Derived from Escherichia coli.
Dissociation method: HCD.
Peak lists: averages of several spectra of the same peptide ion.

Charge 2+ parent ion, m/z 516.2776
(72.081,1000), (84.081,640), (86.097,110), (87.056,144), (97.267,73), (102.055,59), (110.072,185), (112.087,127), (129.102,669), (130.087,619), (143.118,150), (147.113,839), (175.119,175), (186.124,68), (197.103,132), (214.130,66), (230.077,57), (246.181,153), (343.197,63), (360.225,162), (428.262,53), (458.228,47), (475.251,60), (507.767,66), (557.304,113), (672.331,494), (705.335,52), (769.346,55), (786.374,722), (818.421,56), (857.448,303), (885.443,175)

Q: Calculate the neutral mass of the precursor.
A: That works out to 1030.541 Da: (m/z − 1.00728) × 2.

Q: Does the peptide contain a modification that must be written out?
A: No modifications to list.

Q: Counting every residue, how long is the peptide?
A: The peptide has 9 residues.

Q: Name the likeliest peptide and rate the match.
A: GRLTEDNVK
Certainty: near certain, 99%

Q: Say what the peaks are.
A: y1 147.11 | y2 246.18 | y3 360.23 | y4 475.25 | y6 705.34 | y7 818.42 | b2 214.13 | b4 428.26 | b5 557.30 | b6 672.33 | b7 786.37 | b8 885.44 | y1-H2O 129.10 | y1-NH3 130.09 | y3-NH3 343.20 | y4-NH3 458.23 | b2-NH3 197.10 | b7-NH3 769.35 | a8 857.45 | parent-NH3²⁺ 507.77 | internal-DN 230.08 | imm(V) 72.08 | imm(K-NH3) 84.08 | imm(L/I) 86.10 | imm(N) 87.06 | imm(E) 102.06 | imm(R-NH3) 112.09

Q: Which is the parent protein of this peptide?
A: Signal recognition particle protein (ffh, P0AGD7), residues 20 to 28.

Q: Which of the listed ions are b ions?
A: b2, b4, b5, b6, b7 and b8.